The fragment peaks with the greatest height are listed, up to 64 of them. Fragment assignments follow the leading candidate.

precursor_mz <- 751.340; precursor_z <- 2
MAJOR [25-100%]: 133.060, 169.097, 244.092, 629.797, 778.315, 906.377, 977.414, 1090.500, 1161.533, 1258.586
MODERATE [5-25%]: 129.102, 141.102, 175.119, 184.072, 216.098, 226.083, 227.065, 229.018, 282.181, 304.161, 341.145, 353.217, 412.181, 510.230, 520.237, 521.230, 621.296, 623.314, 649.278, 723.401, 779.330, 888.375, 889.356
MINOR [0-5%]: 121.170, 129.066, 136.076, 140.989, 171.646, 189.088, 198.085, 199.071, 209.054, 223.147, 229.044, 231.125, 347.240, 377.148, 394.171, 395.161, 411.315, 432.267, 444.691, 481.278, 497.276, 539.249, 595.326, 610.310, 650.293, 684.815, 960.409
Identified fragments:
- int(PA-CO), 141.10
- int(PA), 169.10
- y1+, 175.12
- a2+, 216.10
- b2-H2O+, 226.08
- b2-NH3+, 227.07
- b2+, 244.09
- int(PAL), 282.18
- y2+, 304.16
- b3+, 341.15
- int(PALA), 353.22
- b4-H2O+, 394.17
- b4+, 412.18
- y7-H2O++, 444.69
- int(PALAQ), 481.28
- y4+, 520.24
- y11++, 629.80
- y5+, 649.28
- y12-H2O++, 684.82
- y6+, 778.32
- y7-H2O+, 888.38
- y7-NH3+, 889.36
- y7+, 906.38
- y8+, 977.41
- y9+, 1090.50
- y10+, 1161.53
- y11+, 1258.59
Candidate: DQPALAQEESEER
Estimated confidence: 99%
Runners-up: none close
Chemical formula: C60H96N18O27
Matched intensity: 78%
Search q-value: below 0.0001
Protein match: Kinase non-catalytic C-lobe domain-containing protein 1 (KNDC1, Q76NI1)
Protein positions: 691-703

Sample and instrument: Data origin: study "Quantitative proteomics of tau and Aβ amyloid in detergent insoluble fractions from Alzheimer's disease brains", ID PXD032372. This one is from Homo sapiens. Sample conditions: material: frontal cortex; clinical group: Alzheimer's disease. Protein digestion was performed with trypsin. Precursors were fragmented using HCD; instrument: Orbitrap Eclipse.